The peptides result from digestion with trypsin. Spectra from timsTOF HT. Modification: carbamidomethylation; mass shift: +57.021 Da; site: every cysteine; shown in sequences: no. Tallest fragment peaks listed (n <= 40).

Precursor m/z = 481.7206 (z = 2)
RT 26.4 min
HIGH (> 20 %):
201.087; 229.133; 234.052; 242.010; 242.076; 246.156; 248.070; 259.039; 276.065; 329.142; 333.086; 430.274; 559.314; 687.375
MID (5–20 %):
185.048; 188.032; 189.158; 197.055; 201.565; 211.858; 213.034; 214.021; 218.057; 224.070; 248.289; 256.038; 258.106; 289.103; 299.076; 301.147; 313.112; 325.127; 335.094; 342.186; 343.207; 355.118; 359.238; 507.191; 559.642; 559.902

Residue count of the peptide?
9 residues in total.

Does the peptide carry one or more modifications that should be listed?
No modification to report.

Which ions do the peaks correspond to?
  246.156 y(2)+ +AR
  359.238 y(3)+ +L
  430.274 y(4)+ +A
  559.314 y(5)+ +E
  687.375 y(7)+ +GA
  276.065 b(2)+ +DC
  333.086 b(3)+ +G
  229.133 y(2)-NH3+
  248.070 a(2)+
  201.087 internal AE
  218.057 internal CG
  258.106 internal GAE
  329.142 internal GAEA

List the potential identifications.
DCGAEALAR
Conf.: 0.99